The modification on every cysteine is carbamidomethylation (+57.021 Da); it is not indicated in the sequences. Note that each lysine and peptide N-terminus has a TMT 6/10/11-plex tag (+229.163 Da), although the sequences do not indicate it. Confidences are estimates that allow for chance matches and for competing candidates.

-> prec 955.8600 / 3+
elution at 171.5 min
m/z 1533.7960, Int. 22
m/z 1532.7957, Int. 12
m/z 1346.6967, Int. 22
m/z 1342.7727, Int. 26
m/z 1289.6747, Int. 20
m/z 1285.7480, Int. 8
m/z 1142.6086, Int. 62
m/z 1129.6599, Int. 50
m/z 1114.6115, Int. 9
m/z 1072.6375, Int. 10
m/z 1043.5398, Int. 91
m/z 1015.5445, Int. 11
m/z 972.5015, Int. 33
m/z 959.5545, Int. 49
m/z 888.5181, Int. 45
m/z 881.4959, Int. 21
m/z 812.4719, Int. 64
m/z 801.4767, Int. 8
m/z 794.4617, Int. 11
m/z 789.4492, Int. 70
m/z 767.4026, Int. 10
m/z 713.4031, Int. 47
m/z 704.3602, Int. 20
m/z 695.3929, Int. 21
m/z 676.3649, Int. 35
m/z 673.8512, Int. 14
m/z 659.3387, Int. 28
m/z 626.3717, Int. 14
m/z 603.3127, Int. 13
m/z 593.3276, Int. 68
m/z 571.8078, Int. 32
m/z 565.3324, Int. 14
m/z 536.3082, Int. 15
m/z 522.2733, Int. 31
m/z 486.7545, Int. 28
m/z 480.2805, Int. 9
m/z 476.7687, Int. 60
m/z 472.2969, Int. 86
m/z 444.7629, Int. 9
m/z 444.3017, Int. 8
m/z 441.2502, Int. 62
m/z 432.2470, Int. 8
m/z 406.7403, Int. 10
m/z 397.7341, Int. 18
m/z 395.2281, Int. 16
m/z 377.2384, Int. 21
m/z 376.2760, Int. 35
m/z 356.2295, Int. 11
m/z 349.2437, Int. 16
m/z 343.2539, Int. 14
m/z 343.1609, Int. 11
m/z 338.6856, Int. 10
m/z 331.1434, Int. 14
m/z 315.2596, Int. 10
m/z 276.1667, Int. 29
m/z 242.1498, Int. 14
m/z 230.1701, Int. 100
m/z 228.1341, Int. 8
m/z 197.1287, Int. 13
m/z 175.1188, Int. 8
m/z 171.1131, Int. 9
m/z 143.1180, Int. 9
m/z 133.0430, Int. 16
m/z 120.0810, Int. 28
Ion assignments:
376.2760	y(1)
536.3082	y(2)
593.3276	y(3)
343.2539	b(1)
472.2969	b(2)
626.3717	b(4)
713.4031	b(5)
812.4719	b(6)
972.5015	b(7)
1043.5398	b(8)
1142.6086	b(9)
1289.6747	b(10)
1346.6967	b(11)
676.3649	y(4)-CH4SO
789.4492	y(5)-CH4SO
888.5181	y(6)-CH4SO
959.5545	y(7)-CH4SO
1072.6375	y(8)-CH4SO
1129.6599	y(9)-CH4SO
1285.7480	y(11)-CH4SO
1342.7727	y(12)-CH4SO
695.3929	b(5)-H2O
794.4617	b(6)-H2O
315.2596	a(1)
444.3017	a(2)
1015.5445	a(8)
1114.6115	a(9)
143.1180	internal AV-CO
171.1131	internal AV
228.1341	internal GLG
242.1498	internal GLA
331.1434	internal VCA
120.0810	Imm-F
133.0430	Imm-C(cam)
230.1701	cleaved tag
Assignment: LEPGSVCAVFGLGGVGLAVIM[+15.9949]GCK
Confidence: 90%
Modifications: oxidation on M21 | Elemental formula: C121[13C]8H215N29[15N]2O35S3 | Calculated mass: 2864.5368 Da | Error: +7.4 ppm | Bond coverage: 13 of 23 | Measured neutral mass: 2864.558 Da | Stretches of unproven order: P3-G4, L12-M21

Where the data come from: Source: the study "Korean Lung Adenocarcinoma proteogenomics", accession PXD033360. Biological source: Homo sapiens. Sample details: material: lung tissue; clinical group: never-smoker lung adenocarcinoma without EGFR or ALK alteration; extract: tryptic peptides, high-pH reversed-phase fraction, global proteome; fraction: 6. Proteins were cut into peptides with trypsin. MS instrument: Q Exactive | fragmentation: HCD.